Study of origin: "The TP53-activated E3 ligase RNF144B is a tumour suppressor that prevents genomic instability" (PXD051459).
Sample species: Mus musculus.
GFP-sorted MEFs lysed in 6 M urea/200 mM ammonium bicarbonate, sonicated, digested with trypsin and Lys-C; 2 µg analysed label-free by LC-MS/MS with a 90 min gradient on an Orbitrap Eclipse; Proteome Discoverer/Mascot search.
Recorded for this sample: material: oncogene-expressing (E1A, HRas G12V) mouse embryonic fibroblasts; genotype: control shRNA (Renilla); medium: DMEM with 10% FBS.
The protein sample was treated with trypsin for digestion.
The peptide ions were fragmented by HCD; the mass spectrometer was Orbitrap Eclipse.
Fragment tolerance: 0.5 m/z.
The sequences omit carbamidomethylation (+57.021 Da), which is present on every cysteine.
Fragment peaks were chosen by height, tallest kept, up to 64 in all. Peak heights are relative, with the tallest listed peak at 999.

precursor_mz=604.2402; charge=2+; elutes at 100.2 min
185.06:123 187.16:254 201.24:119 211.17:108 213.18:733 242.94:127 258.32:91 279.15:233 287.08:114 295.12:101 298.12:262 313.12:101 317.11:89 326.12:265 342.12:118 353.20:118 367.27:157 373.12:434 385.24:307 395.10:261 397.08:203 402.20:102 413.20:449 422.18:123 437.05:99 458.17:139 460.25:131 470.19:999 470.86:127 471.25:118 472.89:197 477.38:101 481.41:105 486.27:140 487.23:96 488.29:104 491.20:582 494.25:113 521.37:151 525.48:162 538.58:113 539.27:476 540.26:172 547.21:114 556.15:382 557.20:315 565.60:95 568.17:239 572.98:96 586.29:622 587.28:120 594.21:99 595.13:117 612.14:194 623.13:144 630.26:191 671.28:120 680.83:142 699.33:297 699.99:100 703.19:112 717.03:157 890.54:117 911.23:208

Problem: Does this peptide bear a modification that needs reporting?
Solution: Yes. Modification(s): cyclisation to pyroglutamate on the N-terminus.

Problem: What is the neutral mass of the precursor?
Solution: First m/z − 1.00728, then × 2: 1206.466 Da.

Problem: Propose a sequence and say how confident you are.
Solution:
1. [Gln->pyro-Glu]-QDWGSCPDIF (almost certain, 99%)

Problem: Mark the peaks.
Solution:
mz,ion
279.15,y2
491.20,y4
413.20,b3
470.19,b4
395.10,b3-H2O
539.27,b5-H2O
385.24,a3
595.13,prec-H2O++
540.26,b5-H2O M+1

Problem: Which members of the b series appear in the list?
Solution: b3 and b4.

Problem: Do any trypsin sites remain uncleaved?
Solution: Count: 0.